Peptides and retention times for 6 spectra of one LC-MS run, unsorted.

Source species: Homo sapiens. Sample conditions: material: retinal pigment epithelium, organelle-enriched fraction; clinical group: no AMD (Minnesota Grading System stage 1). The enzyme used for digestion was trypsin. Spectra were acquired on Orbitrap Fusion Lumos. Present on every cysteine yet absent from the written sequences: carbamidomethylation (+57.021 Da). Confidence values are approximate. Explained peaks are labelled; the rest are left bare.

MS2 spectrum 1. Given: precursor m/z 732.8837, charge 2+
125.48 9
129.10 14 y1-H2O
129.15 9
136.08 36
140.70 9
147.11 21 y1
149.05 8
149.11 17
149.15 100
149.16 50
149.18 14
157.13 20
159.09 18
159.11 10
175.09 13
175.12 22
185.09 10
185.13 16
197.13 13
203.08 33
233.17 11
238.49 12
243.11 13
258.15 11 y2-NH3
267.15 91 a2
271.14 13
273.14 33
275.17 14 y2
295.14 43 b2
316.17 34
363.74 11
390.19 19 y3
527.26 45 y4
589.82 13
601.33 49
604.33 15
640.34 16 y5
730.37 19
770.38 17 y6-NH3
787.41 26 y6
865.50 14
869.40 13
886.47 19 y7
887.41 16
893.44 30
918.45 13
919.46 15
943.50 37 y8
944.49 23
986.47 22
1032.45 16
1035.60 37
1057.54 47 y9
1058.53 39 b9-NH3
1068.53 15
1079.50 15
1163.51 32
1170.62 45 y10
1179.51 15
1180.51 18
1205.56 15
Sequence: FFLNGVFIHDQK
Probability correct: 0.99
RT (min): 89.8

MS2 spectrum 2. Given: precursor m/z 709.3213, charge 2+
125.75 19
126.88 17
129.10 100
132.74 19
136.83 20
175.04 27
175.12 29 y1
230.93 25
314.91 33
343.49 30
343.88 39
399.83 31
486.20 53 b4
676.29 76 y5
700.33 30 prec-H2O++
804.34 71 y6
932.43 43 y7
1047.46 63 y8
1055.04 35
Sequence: (-17.03)-QMKDKQDEEQR
Probability correct: 0.99
RT (min): 18.5

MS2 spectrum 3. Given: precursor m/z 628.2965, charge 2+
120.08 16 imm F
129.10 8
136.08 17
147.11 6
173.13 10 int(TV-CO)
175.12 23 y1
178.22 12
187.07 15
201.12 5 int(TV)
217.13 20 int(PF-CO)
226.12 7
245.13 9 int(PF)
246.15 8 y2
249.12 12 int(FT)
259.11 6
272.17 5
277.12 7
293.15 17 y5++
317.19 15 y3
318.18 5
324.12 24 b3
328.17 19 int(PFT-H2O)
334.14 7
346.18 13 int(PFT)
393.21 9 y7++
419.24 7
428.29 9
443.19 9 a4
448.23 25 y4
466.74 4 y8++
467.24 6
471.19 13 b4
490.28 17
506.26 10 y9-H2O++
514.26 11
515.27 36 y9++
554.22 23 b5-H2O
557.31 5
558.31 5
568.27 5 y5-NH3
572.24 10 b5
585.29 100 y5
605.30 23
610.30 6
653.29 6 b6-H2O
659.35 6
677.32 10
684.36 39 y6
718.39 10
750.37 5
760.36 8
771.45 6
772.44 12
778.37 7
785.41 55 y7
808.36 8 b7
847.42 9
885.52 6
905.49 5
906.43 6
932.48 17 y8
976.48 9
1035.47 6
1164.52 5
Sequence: (-17.03)-QDPFTVHMAAR
Probability correct: 0.99
RT (min): 68.1

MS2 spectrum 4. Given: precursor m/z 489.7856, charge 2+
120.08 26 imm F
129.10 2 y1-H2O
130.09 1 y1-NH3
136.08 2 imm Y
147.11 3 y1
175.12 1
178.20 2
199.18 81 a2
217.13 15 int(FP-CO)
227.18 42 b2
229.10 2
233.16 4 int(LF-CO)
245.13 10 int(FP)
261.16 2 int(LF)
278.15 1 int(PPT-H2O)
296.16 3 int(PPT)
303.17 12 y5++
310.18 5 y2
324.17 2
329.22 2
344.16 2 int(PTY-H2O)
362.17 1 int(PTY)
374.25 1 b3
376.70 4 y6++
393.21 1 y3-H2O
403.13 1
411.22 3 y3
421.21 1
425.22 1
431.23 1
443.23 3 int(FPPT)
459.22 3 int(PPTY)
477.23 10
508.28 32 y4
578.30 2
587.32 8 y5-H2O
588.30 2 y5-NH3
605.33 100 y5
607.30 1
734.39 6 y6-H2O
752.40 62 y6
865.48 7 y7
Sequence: LLFPPTYK
Probability correct: 0.99
RT (min): 76.3

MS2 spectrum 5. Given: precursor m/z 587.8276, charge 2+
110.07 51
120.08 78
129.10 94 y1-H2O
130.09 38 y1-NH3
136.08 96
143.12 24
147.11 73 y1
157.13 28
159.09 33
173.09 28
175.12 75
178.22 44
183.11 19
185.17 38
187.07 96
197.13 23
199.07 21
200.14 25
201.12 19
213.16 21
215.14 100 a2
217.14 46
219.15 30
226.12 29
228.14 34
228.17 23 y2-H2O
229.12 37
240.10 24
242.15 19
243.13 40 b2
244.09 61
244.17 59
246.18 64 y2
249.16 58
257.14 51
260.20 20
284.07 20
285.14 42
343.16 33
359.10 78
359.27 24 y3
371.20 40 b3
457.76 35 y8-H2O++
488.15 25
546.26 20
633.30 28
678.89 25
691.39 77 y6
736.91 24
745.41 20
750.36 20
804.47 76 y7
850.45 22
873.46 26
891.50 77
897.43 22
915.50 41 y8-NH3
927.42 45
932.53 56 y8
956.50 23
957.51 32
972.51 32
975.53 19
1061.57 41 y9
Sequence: IEQLSNMIVK
Probability correct: 0.99
RT (min): 64.2

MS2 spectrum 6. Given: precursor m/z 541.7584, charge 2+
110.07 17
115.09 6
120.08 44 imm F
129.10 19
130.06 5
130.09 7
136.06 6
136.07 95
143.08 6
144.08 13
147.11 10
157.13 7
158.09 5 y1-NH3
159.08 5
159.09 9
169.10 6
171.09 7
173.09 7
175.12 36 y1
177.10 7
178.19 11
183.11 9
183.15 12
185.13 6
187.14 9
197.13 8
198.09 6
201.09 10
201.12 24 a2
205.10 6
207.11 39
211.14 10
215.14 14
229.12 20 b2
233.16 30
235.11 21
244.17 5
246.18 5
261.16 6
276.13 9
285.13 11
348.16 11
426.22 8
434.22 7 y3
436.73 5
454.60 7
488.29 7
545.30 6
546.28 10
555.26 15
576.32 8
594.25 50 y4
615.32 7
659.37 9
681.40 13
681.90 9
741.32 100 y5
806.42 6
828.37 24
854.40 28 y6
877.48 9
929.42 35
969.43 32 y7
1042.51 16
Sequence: LDIFCCVR
Probability correct: 0.99
Likely interfering peptide: YAAEFLTSWENHR (3+, m/z 541.92): b2 = 235.11, y3 = 426.22, y4 = 555.26, y6 = 828.37, y7 = 929.42, y8 = 1042.51
RT (min): 76.5